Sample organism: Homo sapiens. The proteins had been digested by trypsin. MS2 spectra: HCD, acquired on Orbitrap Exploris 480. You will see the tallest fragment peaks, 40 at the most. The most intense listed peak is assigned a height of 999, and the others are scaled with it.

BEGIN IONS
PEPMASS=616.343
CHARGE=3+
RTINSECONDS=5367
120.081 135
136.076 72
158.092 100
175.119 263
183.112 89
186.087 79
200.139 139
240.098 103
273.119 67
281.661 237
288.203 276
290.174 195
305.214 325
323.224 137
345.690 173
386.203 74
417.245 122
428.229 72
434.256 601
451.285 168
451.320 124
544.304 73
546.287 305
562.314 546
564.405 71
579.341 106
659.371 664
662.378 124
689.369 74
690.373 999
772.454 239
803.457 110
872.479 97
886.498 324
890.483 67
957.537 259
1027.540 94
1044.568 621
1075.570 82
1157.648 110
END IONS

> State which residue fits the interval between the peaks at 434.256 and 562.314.
Taking the difference yields 128.058, in agreement with glutamine (Q), residue mass 128.059.

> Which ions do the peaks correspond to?
y1-NH3 at 158.092 | y1 at 175.119 | int. AN at 186.087 | int. SAN at 273.119 | y2 at 288.203 | whole tag at 305.214 | int. LSAN at 386.203 | y3 at 417.245 | b1 at 434.256 | b2-H2O at 544.304 | y4 at 546.287 | b2 at 562.314 | y5 at 659.371 | a3 at 662.378 | b3 at 690.373 | y6 at 772.454 | b4 at 803.457 | b5-H2O at 872.479 | y7 at 886.498 | b5 at 890.483 | y8 at 957.537 | y9-NH3 at 1027.540 | y9 at 1044.568 | b7 at 1075.570 | y10 at 1157.648

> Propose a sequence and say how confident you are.
1. [+304.2071]-EQQLSANIIEELR (prob. 99%)

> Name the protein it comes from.
Sushi repeat-containing protein SRPX2 (SRPX2, O60687), residues 394 to 406.

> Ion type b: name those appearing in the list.
b1, b2, b3, b4, b5 and b7.

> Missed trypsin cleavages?
None were missed.